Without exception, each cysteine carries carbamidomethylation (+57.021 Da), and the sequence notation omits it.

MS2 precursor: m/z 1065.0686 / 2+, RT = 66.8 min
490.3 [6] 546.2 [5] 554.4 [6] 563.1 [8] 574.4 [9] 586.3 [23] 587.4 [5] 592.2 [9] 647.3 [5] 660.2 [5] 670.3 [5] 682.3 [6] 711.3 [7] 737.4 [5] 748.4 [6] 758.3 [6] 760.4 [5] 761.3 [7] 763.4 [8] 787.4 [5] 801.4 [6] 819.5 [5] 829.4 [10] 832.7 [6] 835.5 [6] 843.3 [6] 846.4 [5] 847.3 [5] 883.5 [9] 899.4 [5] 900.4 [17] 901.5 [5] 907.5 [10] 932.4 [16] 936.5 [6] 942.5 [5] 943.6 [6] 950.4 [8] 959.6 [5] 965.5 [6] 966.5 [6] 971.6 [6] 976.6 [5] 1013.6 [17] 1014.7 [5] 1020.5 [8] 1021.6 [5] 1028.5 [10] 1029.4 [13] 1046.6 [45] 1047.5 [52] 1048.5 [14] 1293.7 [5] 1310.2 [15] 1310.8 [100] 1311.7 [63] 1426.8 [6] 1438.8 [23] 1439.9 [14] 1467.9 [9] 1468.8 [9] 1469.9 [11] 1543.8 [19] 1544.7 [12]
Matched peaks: y6 (586.3); y8 (758.3); y9 (829.4); y10 (900.4); y11 (1013.6); y14 (1310.8); y15 (1438.8); y18++ (907.5); b5 (592.2); b7 (819.5); b15 (1543.8); y14-NH3 (1293.7); b7-H2O (801.4); b8-NH3 (899.4); y6 13C (587.4); y10 13C (901.5); y11 13C (1014.7); y14 13C (1311.7); y15 13C (1439.9); b15 13C (1544.7)
Assignment: VTDEFVKPTVLAAGDGTPVGR
Conf.: 0.99
Monoisotopic mass: 2128.1164 Da | Precursor error: +2.9 ppm | Intensity explained: 47% | Cleavages seen: 9 of 20 | Neutral mass: 2128.123 Da

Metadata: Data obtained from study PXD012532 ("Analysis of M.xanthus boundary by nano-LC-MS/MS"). Species sampled: Myxococcus xanthus DK 1622. Recorded for this sample: strain: DK1622; material: colony cells from interaction zone; medium: CTT agar (1.5%); pairing: wild type with wild type (non-boundary); genotype: wild type. Protein digestion was performed with trypsin. MS instrument: LTQ Orbitrap Velos | fragmentation: CID. Low-resolution MS/MS; allow 0.5 m/z on fragment masses.